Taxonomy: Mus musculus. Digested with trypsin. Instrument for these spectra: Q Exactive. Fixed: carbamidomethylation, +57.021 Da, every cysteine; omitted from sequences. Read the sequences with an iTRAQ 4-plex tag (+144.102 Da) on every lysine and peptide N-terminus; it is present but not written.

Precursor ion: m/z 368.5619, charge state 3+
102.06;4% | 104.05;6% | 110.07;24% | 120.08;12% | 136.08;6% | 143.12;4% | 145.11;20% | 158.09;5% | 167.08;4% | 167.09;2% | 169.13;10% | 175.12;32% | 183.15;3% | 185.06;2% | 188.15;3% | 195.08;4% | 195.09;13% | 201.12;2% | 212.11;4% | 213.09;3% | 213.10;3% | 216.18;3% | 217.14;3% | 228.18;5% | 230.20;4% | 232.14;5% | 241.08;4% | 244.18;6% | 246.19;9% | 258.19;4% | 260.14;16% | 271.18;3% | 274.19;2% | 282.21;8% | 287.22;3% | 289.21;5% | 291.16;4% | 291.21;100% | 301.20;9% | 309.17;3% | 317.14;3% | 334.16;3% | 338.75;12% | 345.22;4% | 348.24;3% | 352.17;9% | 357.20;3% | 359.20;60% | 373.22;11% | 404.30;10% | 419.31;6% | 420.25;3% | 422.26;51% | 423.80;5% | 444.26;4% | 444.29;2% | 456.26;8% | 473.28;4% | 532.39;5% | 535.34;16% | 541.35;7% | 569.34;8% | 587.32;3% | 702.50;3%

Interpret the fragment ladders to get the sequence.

The precursor is at m/z 368.5619, its charge is 3+, and its neutral mass is 1102.664 Da.

Reading the y ions from the C-terminus, with water plus a proton (19.018) as the start:
y1 291.21: +272.19 = K(+144.10)
y2 422.26: +131.05 = M
y3 535.34: +113.08 = L/I
Whole peptide (MH+) minus the last y ion: 568.33 = an unassigned stretch

From a start of one proton (1.007), the b ions read from the N-terminal end:
b1 244.18: +243.17 = V with the terminal +144.10
b2 359.20: +115.02 = D
b3 456.26: +97.06 = P
b4 569.34: +113.08 = L/I
The whole peptide (MH+ - H2O) lies 516.32 above the last b ion, matching an unassigned stretch

It matches VDPILMK, which is 1102.666 Da by calculation. The mass differences alone cannot distinguish L from I.

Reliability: near certain
Explained peaks: 291.21 is y1, 359.20 is b2, 422.26 is y2, 145.11 is whole tag, 535.34 is y3, 569.34 is b4, 456.26 is b3, 541.35 is a4, 244.18 is b1, 104.05 is imm M, 216.18 is a1, 213.09 is internal DP, 274.19 is y1-NH3